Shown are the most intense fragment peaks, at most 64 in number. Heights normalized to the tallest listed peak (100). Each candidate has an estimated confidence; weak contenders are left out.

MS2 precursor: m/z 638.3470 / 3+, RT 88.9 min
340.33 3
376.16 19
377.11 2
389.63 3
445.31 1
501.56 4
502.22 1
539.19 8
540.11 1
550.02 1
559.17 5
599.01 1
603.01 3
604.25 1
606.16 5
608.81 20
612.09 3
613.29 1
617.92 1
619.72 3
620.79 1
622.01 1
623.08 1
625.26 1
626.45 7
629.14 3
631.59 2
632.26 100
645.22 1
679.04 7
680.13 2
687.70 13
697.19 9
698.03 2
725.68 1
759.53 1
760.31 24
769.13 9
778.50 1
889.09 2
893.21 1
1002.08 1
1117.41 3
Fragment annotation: 376.16 -> y1 +K[TMT6plex], 539.19 -> y2 +Y, 697.19 -> y4 +GT, 760.31 -> b5, 501.56 -> b7 2+ +EI, 1117.41 -> b8 +D, 559.17 -> b8 2+, 608.81 -> b9 2+ +V, 687.70 -> b11 2+ +GT, 769.13 -> b12 2+ +Y, 632.26 -> precursor-H2O 3+, 377.11 -> y1 13C, 540.11 -> y2 13C, 698.03 -> y4 13C
Likeliest peptide: [TMT6plex]-SQSIDEIDVGTYK[TMT6plex]
Match confidence: high, 99%
Mods: a TMT 6/10/11-plex tag on the N-terminus and a TMT 6/10/11-plex tag on K13 | Calculated mass: 1912.0195 Da | Precursor error: -0.2 ppm | Cleavages seen: 6 of 12 | Taxon: Mus musculus | Measured neutral mass: 1912.019 Da

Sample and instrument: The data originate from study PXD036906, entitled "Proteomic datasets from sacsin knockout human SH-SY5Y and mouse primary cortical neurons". The material is from Mus musculus. Protease for the digest: trypsin. The spectra were recorded with CID fragmentation. Fragments were measured at unit resolution, so match them within 0.5 m/z.